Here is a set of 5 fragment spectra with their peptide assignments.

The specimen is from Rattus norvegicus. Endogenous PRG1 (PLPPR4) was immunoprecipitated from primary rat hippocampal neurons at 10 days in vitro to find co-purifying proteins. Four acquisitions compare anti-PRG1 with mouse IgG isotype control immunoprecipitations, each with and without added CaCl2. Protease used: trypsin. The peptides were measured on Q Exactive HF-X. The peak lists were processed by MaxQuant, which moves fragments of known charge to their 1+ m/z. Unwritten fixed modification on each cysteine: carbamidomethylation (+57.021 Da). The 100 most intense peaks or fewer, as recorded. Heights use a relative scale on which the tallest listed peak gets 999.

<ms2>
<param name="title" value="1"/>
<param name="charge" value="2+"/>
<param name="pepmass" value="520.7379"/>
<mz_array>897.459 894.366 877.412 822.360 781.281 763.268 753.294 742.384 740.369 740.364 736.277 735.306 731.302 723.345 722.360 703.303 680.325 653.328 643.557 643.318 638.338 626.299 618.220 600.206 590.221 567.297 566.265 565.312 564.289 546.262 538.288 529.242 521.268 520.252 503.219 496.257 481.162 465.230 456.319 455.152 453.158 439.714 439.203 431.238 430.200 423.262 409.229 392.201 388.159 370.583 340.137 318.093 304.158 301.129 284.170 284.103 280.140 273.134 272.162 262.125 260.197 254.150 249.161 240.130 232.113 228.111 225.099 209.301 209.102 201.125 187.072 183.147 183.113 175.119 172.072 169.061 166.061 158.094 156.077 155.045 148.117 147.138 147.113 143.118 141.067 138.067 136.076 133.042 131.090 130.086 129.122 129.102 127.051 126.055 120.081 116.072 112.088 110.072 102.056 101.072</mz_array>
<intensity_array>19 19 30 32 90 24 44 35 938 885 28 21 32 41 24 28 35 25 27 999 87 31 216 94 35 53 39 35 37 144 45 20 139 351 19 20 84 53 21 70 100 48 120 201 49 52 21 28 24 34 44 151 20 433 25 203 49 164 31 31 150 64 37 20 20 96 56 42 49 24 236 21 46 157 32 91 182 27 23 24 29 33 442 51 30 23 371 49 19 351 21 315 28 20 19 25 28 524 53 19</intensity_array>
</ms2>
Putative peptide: YHSDDYIK (confidence 99%)
Peak assignments: imm. H (110.072), y1-H2O (129.102), y1-NH3 (130.086), y1-NH3 13C (131.090), imm. Y (136.076), y1 (147.113), y1 13C (148.117), y2 (260.197), a2 (273.134), b2 (301.129), internal SDD (318.093), b3 (388.159), y3 (423.262), y7-H2O++ (430.200), y7++ (439.203), internal HSDD (455.152), y4 (538.288), a5 (590.221), b5-H2O (600.206), b5 (618.220), b6-H2O (763.268), b6 (781.281), y7 (877.412), b7 (894.366)

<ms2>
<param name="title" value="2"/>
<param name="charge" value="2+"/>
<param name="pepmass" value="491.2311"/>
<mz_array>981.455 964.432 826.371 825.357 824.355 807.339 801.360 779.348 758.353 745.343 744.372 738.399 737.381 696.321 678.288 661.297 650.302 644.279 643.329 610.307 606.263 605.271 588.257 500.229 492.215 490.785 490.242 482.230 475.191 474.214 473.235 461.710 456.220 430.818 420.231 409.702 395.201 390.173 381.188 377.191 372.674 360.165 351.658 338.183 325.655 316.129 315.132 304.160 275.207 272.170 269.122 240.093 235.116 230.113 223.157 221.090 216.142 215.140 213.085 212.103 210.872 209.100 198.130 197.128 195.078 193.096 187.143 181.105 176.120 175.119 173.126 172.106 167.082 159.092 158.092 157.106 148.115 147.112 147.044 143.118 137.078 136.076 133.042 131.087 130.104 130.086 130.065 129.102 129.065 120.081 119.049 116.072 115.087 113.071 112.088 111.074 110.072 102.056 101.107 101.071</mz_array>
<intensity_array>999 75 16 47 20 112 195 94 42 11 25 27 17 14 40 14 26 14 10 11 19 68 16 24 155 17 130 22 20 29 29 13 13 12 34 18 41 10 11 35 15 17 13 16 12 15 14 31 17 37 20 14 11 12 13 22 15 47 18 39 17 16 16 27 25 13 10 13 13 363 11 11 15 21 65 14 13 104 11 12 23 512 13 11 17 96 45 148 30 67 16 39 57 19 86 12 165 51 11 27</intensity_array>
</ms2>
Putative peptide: YGRDWER (confidence 90%)
Peak assignments: imm. E (102.056), imm. R-NH3 (112.088), imm. Y (136.076), imm. Y 13C (137.078), y1-NH3 (158.092), imm. W (159.092), y1 (175.119), a2 (193.096), b2 (221.090), y2 (304.160), b3-NH3 (360.165), y5-NH3++ (372.674), b3 (377.191), y5++ (381.188), y6++ (409.702), b4-H2O (474.214), b4-NH3 (475.191), parent-H2O++ (482.230), y4 (605.271), a5 (650.302), b5 (678.288), a6 (779.348), y6-NH3 (801.360), b6 (807.339), parent (981.455)

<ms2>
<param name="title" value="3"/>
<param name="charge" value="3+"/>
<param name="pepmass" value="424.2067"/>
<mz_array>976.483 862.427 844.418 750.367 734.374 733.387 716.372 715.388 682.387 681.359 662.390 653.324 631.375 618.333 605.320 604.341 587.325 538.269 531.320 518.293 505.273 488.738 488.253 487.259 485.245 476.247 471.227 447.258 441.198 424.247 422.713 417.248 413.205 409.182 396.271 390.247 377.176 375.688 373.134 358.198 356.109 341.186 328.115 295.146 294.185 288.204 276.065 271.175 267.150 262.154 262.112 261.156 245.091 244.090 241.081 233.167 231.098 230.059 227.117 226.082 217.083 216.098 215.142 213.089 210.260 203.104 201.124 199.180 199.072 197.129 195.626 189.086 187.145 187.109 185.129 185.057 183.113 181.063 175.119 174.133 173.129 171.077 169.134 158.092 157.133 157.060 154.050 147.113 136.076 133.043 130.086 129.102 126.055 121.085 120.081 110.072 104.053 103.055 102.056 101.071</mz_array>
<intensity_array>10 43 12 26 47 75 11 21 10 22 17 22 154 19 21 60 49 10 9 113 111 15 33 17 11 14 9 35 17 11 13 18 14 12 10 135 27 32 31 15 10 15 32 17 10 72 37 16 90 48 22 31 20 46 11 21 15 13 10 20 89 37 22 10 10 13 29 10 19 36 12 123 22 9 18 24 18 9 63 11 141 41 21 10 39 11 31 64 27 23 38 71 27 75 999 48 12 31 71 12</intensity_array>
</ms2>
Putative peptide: FFNEEVDSRK (confidence 99%)
Peak assignments: imm. E (102.056), imm. F (120.081), imm. F 13C (121.085), y1-H2O (129.102), y1-NH3 (130.086), y1 (147.113), y3++ (195.626), a2 (267.150), b2 (295.146), internal NEE (373.134), y3 (390.247), b3 (409.182), y4-H2O (487.259), y4-NH3 (488.253), y8++ (488.738), y4 (505.273), y5 (604.341), y6 (733.387), y7-H2O (844.418), y7 (862.427)

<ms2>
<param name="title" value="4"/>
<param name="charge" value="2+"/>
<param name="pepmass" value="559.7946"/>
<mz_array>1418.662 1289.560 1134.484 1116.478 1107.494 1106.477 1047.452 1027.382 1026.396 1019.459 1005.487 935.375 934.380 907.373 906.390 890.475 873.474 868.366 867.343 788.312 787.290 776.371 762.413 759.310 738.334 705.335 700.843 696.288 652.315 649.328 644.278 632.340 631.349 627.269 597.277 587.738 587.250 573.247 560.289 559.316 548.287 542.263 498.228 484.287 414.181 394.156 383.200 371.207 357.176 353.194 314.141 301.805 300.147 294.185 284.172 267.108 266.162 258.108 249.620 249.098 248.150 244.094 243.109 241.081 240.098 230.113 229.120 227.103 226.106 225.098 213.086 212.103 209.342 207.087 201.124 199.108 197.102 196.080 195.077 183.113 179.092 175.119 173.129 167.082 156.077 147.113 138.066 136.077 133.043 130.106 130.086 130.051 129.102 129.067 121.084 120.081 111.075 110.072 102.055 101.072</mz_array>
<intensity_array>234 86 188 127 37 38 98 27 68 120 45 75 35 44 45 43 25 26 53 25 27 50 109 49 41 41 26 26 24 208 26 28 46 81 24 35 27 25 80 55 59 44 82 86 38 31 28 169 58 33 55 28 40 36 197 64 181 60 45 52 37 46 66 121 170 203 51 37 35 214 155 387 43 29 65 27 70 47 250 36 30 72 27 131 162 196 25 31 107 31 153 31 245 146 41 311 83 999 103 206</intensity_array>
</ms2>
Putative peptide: LDQLTTNSAR (confidence 90%)
Peak assignments: imm. Q (101.072), y1 (175.119), a2 (201.124), b2 (229.120), b3 (357.176), y5 (548.287), y6 (649.328), y7 (762.413), y8 (890.475), y9 (1005.487)

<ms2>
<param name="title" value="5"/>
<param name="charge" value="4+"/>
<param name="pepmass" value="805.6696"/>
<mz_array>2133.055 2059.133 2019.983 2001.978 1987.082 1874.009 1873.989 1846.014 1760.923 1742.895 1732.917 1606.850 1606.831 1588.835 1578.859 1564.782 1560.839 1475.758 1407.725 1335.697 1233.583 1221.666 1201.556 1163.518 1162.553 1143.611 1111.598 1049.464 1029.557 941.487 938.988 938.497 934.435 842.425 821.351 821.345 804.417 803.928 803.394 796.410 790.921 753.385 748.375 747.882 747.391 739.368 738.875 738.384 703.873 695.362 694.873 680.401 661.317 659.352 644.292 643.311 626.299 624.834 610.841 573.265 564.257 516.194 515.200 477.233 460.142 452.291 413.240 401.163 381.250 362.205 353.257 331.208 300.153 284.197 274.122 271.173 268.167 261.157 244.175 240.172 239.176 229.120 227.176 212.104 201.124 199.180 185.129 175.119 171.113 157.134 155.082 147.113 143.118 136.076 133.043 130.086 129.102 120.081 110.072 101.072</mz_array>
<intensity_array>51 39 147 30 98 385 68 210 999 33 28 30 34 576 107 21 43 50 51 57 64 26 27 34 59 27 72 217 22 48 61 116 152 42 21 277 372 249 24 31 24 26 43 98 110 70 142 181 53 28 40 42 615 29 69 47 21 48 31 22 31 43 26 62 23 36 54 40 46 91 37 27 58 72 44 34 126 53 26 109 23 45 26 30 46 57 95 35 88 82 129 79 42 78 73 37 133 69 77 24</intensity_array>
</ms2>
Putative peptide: YRQVASHVGLHSASIPGILALDLCPSDTNK (confidence 99%)
Peak assignments: imm. Q (101.072), imm. H (110.072), y1-H2O (129.102), y1-NH3 (130.086), imm. C(cam) (133.043), imm. Y (136.076), internal VA-CO (143.118), y1 (147.113), internal PG (155.082), internal LA-CO (157.134), internal VA (171.113), internal LA (185.129), internal IL-CO (199.180), internal SI (201.124), internal IL (227.176), internal LD (229.120), y2 (261.157), internal IPG (268.167), y5-NH3++ (274.122), internal GIL (284.197), y3 (362.205), internal IPGI (381.250), internal LALD (413.240), internal PGILA (452.291), y4 (477.233), y5 (564.257), y10-NH3++ (573.265), b11++ (624.834), y6-H2O (643.311), y6-NH3 (644.292), b12-H2O++ (659.352), y6 (661.317), b13-H2O++ (694.873), b13-NH3++ (695.362), b13++ (703.873), b14-H2O++ (738.384), b14-NH3++ (738.875), b14++ (747.391), b15++ (803.928), y7 (821.345), b7 (842.425), y8 (934.435), b8 (941.487), b20++ (1029.557), y9 (1049.464), b10 (1111.598), b22++ (1143.611), y10 (1162.553), y11 (1233.583), b12 (1335.697), b14-H2O (1475.758), a15 (1578.859), b15-H2O (1588.835), b15 (1606.850), b17-H2O (1742.895), b17 (1760.923), a18 (1846.014), b18 (1874.009), b19 (1987.082)